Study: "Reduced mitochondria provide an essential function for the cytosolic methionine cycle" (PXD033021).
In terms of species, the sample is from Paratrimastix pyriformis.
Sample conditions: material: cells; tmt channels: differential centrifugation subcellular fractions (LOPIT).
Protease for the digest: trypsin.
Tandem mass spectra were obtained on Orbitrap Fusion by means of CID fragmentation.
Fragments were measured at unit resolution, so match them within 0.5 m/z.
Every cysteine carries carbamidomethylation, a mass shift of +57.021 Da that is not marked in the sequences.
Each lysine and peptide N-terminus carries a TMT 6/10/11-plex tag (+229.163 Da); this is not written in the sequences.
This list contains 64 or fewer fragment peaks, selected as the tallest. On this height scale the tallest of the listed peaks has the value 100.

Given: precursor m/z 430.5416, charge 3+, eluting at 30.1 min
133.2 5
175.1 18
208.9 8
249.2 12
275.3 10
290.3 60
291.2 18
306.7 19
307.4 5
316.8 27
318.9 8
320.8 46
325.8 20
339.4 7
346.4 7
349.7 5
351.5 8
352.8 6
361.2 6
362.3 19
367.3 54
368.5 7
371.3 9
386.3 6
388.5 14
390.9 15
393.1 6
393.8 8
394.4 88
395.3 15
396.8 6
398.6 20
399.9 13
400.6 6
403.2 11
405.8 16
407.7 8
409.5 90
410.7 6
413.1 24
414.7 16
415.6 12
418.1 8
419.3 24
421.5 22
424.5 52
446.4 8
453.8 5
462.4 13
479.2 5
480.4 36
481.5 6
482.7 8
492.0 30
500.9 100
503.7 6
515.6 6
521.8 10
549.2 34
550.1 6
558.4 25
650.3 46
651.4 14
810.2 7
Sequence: HICTGSDDR (0.99)
PTMs: only the fixed ones
Chemical formula: C48[13C]4H85N16[15N]O19S
Calculated mass: 1288.6033 Da
Error: -0.2 ppm
Matched intensity: 55%
Cleavages seen: 7 of 8
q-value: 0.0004
Measured neutral mass: 1288.603 Da
Matched peaks:
133.2 5 ?
175.1 18 y(1)
208.9 8 ?
249.2 12 ?
275.3 10 y(5) 2+
290.3 60 y(2)
291.2 18 ?
306.7 19 ?
307.4 5 ?
316.8 27 y(6)-H2O 2+
318.9 8 ?
320.8 46 b(3) 2+
325.8 20 y(6) 2+
339.4 7 a(1)
346.4 7 ?
349.7 5 ?
351.5 8 ?
352.8 6 ?
361.2 6 ?
362.3 19 b(4)-H2O 2+
367.3 54 b(1)
368.5 7 ?
371.3 9 b(4) 2+
386.3 6 ?
388.5 14 ?
390.9 15 b(5)-H2O 2+
393.1 6 ?
393.8 8 ?
394.4 88 ?
395.3 15 ?
396.8 6 ?
398.6 20 ?
399.9 13 b(5) 2+
400.6 6 ?
403.2 11 ?
405.8 16 y(7) 2+
407.7 8 ?
409.5 90 ?
410.7 6 ?
413.1 24 ?
414.7 16 ?
415.6 12 ?
418.1 8 ?
419.3 24 ?
421.5 22 ?
424.5 52 precursor-H2O 3+
446.4 8 ?
453.8 5 ?
462.4 13 y(8) 2+ or b(2)-H2O
479.2 5 ?
480.4 36 b(2)
481.5 6 b(2) 13C
482.7 8 ?
492.0 30 b(7)-H2O 2+ or y(4)
500.9 100 b(7) 2+
503.7 6 ?
515.6 6 ?
521.8 10 ?
549.2 34 y(5)
550.1 6 y(5) 13C
558.4 25 b(8) 2+
650.3 46 y(6)
651.4 14 y(6) 13C
810.2 7 y(7)